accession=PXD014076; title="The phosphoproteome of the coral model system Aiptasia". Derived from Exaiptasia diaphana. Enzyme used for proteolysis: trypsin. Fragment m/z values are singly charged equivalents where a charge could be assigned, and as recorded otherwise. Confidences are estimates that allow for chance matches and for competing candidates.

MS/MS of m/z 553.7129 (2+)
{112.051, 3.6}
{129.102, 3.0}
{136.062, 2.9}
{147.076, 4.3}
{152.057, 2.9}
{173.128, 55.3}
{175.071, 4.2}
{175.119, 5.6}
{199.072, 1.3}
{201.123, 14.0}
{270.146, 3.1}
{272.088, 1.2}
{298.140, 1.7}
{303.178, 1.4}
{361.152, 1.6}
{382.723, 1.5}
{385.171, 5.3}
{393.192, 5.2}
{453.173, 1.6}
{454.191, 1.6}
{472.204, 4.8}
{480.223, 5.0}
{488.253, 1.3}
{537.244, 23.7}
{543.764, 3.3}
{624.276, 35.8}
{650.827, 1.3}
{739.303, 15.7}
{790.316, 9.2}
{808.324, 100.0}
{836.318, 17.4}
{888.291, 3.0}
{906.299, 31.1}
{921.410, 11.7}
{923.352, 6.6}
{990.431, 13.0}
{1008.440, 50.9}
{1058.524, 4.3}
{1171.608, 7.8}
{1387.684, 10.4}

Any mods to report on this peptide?
Yes, it bears phosphorylation on S3.

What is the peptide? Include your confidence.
{"SLS(ph)DSGSSMR": "99%"}

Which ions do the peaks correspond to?
internal-SS-CO at 147.076 | a2 at 173.128 | internal-SS at 175.071 | y1 at 175.119 | b2 at 201.123 | b3-H3PO4 at 270.146 | y7-H2O++ at 361.152 | b4-H3PO4 at 385.171 | y3 at 393.192 | b5-H3PO4 at 472.204 | y4 at 480.223 | y5 at 537.244 | y6 at 624.276 | y7 at 739.303 | y8-H3PO4 at 808.324 | y8-H2O at 888.291 | y8 at 906.299 | y9-H3PO4 at 921.410

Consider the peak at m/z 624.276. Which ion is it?
The ion y6 accounts for m/z 624.276: the last 6 residues (SGSSMR), charge 1+.

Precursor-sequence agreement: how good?
Computed m/z 553.7128, giving +0.1 ppm error.

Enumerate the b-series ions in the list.
b2.